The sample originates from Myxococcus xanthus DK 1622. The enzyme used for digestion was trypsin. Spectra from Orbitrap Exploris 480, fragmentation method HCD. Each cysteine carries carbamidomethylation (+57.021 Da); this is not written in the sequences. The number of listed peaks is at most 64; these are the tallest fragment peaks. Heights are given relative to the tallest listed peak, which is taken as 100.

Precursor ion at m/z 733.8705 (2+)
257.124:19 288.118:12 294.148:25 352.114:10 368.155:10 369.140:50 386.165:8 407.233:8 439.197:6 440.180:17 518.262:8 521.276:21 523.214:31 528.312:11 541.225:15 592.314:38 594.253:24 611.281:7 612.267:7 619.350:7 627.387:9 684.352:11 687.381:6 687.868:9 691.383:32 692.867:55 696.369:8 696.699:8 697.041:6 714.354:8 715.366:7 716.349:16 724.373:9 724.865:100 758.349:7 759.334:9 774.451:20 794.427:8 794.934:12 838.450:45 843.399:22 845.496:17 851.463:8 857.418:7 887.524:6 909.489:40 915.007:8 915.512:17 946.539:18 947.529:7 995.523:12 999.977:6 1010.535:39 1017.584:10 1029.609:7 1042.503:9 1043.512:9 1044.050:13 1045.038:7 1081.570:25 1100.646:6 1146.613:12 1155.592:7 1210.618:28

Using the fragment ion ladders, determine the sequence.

Charge 2+ and m/z 733.8705 put the neutral mass of the precursor at 1465.726 Da.

y fragments, read from the C-terminus, starting with one water and one proton (19.018):
y2 294.148: +275.130 = tentatively F + Q, or K + M(+15.99), order unknown
y3 407.233: +113.085 = L/I
y4 521.276: +114.043 = N
y5 592.314: +71.038 = A
y6 691.383: +99.069 = V
y7 838.450: +147.067 = F
y8 909.489: +71.039 = A
y9 1010.535: +101.046 = T
y10 1081.570: +71.035 = A
y11 1210.618: +129.048 = E
From the last y ion to the whole peptide (MH+): 256.12 = tentatively Q + Q

From the N-terminus, the b series, with one proton (1.007) as its origin:
b2 257.124: +256.117 = tentatively Q + Q
b3 386.165: +129.041 = E

Combined: <gap 256.117>EATAFVANL<gap 275.130>. These steps give only the mass of each gap. L stands for leucine or isoleucine, which have the same mass.

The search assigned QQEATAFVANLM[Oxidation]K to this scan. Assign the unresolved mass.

The gap of 256.117 is QQ, calculated 256.117.
The gap of 275.130 is M[Oxidation]K, calculated 275.130.
Peptide mass: 1465.724 Da (calculated).

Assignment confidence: high, 99%
Peaks accounted for: 294.148 (y2), 407.233 (y3), 521.276 (y4), 592.314 (y5), 691.383 (y6), 838.450 (y7), 909.489 (y8), 1010.535 (y9), 1081.570 (y10), 1210.618 (y11), 257.124 (b2), 386.165 (b3), 528.312 (y5-CH4SO), 627.387 (y6-CH4SO), 774.451 (y7-CH4SO), 946.539 (y9-CH4SO), 1146.613 (y11-CH4SO), 368.155 (b3-H2O), 369.140 (b3-NH3), 439.197 (b4-H2O), 440.180 (b4-NH3), 541.225 (b5-NH3), 611.281 (b6-H2O), 612.267 (b6-NH3), 758.349 (b7-H2O), 759.334 (b7-NH3), 857.418 (b8-H2O), 1042.503 (b10-H2O), 724.865 (p-H2O++), 1043.512 (b10-H2O isotope)